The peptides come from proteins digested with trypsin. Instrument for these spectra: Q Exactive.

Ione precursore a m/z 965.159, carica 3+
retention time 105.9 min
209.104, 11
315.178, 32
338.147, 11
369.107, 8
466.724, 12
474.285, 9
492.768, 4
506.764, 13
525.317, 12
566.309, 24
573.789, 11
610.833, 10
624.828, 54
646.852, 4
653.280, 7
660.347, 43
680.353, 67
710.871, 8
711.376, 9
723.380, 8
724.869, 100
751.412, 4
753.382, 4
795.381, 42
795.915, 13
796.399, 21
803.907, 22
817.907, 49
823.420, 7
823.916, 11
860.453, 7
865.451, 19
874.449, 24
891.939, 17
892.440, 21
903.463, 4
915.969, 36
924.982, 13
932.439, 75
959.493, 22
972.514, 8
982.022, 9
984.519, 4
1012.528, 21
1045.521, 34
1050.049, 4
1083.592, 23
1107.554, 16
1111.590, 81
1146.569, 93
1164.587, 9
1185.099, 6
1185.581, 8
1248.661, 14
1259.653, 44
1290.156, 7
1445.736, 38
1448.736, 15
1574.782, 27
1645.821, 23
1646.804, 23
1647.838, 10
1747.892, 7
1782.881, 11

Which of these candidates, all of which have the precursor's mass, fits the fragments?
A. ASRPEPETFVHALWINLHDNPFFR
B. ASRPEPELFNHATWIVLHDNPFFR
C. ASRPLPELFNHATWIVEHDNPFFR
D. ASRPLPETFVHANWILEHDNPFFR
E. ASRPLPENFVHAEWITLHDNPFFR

The answer is E, ASRPLPENFVHAEWITLHDNPFFR.

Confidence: high, 99%
Assigned peaks:
mz,ion
724.869,b13²⁺
1146.569,y9
1111.590,b10
932.439,y7
680.353,y5
624.828,b11²⁺
817.907,b14²⁺
1259.653,y10
660.347,b12²⁺
795.381,y6
1445.736,y11
915.969,b16-H2O²⁺
1045.521,y8
315.178,b3
1574.782,y12
566.309,y4
874.449,b15²⁺
1083.592,a10
1645.821,y13
959.493,prec-NH3³⁺
1012.528,b9
892.440,y14²⁺ 13C
865.451,b8
891.939,y14²⁺
1107.554,b19²⁺
1448.736,b13
1248.661,b11
506.764,b9²⁺
924.982,b16²⁺
466.724,y7²⁺
525.317,b5
1782.881,y14
209.104,internal-HA
573.789,y9²⁺
338.147,internal-HAE
823.916,y13²⁺ 13C
1164.587,b20²⁺
972.514,b17-H2O²⁺
723.380,y11²⁺
823.420,y13²⁺
1747.892,b15
1290.156,y21²⁺
751.412,b7
1050.049,b18²⁺